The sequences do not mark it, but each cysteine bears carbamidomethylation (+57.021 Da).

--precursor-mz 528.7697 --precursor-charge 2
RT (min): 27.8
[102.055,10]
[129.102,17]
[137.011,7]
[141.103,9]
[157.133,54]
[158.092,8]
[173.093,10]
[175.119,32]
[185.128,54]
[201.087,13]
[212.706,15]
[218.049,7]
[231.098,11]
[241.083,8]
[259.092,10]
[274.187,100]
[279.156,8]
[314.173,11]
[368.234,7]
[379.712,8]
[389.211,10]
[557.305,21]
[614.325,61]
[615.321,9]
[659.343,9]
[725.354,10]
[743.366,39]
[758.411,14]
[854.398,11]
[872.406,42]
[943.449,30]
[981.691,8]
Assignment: LAEEGPADVR
Confidence: 99%
Modifications: none
Share of listed intensity explained: 83%
Explained peaks:
102.06,E immonium
157.13,a2
158.09,y1-NH3
173.09,AE-CO internal
175.12,y1
185.13,b2
201.09,AE internal
231.10,EE-CO internal
241.08,EE-H2O internal
259.09,EE internal
274.19,y2
279.16,y5++
314.17,b3
389.21,y3
557.31,y5
614.33,y6
725.35,y7-H2O
743.37,y7
854.40,y8-H2O
872.41,y8
943.45,y9

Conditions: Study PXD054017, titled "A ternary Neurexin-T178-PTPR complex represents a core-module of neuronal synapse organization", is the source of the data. Species in the dataset: Mus musculus and Rattus norvegicus. Sample details: genotype: T178B knockdown (shRNA); treatment: affinity purification with anti-PTPRS; method: Q Exactive HF-X, HCD top25. Protein digestion was performed with trypsin.